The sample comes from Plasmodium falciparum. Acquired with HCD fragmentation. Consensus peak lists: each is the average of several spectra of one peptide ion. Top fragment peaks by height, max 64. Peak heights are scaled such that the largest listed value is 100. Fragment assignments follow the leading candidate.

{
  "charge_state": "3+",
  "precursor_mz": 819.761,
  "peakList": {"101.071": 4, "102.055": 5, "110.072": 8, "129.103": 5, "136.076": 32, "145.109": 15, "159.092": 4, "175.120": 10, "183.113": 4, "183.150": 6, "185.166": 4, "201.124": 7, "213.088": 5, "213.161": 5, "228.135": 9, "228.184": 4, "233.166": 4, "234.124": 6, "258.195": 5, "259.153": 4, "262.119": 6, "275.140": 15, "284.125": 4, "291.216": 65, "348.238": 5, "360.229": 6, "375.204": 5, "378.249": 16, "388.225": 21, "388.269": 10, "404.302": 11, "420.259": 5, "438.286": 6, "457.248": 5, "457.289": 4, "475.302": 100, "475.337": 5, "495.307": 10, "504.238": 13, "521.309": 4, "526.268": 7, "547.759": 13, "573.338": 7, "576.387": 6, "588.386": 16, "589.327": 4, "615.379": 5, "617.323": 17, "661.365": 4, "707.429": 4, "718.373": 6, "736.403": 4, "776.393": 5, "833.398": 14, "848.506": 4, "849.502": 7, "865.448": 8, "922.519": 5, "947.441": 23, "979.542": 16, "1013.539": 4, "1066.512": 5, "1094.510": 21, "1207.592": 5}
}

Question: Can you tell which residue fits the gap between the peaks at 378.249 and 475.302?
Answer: For a gap of 97.053, the match is proline (P), with residue mass 97.053.

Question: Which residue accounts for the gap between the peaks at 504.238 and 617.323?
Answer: For a gap of 113.085, the match is leucine or isoleucine (L/I), with residue mass 113.084.

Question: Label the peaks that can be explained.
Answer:
* 291.22 = y1 +K[iTRAQ4plex]
* 378.25 = y2 +S
* 475.30 = y3 +P
* 588.39 = y4 +I
* 849.50 = y6 +NF
* 259.15 = b1 +[iTRAQ4plex]-N
* 504.24 = b3 +MN
* 617.32 = b4 +L
* 718.37 = b5 +T
* 833.40 = b6 +D
* 947.44 = b7 +N
* 1094.51 = b8 +F
* 1207.59 = b9 +I
* 457.29 = y3-H2O
* 589.33 = a4
* 1066.51 = a8
* 183.11 = IS-H2O internal
* 201.12 = IS internal
* 228.14 = NL internal
* 234.12 = NF-CO internal
* 262.12 = NF internal
* 375.20 = NFI internal
* 145.11 = tag ion

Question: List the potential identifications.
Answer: [iTRAQ4plex]-NMNLTDNFISSNLNFIPSK[iTRAQ4plex] - very high, 99%